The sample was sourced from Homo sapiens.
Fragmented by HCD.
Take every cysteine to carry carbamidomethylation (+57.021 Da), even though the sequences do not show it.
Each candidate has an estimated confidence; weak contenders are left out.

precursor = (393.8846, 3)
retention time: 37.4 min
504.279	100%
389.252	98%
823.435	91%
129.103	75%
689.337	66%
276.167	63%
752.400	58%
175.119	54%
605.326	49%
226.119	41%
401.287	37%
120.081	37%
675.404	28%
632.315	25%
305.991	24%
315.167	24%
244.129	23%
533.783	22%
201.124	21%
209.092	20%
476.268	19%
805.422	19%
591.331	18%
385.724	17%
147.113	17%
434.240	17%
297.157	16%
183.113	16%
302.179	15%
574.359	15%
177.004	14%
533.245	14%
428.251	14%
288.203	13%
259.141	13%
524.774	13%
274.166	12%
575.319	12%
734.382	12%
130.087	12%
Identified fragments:
m/z 175.119: y1+
m/z 276.167: y2+
m/z 389.252: y3+
m/z 504.279: y4+
m/z 605.326: y5+
m/z 752.400: y6+
m/z 823.435: y7+
m/z 476.268: y8++
m/z 428.251: b4+
m/z 575.319: b5+
m/z 259.141: y2-NH3+
m/z 244.129: y4-NH3++
m/z 734.382: y6-H2O+
m/z 805.422: y7-H2O+
m/z 201.124: a2+
m/z 120.081: imm. F
Match: VEKAFTDLTR
Assignment confidence: 99%
Other candidates: none in contention
Molecular formula: C52H86N14O17
Calculated mass: 1178.6295 Da
Precursor mass error: +2.1 ppm
Explained intensity: 54%
Bond coverage: 8 of 9
From protein: Ras-related protein Rab-39B (RAB39B, Q96DA2)
Protein positions: 160-169
Protein's organism: Homo sapiens